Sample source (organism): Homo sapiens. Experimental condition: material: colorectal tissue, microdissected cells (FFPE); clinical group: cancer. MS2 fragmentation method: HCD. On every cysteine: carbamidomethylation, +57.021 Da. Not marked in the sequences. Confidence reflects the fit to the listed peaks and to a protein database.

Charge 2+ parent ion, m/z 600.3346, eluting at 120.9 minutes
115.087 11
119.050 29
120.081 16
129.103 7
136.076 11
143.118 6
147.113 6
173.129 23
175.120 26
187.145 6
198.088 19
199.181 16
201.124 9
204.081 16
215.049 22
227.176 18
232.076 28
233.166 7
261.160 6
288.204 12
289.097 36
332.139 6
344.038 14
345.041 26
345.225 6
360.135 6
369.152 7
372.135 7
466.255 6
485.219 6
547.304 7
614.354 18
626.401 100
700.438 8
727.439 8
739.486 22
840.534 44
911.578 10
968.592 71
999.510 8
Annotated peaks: y1+ 175.120, y2+ 288.204, y3+ 345.225, y6+ 626.401, y7+ 739.486, y8+ 840.534, y9+ 911.578, y10+ 968.592, b2+ 232.076, b3+ 289.097, b4+ 360.135, a2+ 204.081, a4+ 332.139
Top hit: ACGATLPALGLR (almost certain)
Modifications: only the fixed ones | Chemical formula: C51H90N16O15S | Theoretical neutral mass: 1198.6492 Da | Precursor mass error: +4.5 ppm | Species: Homo sapiens | Order not fixed by the main ion series: A1-C2, P7-L9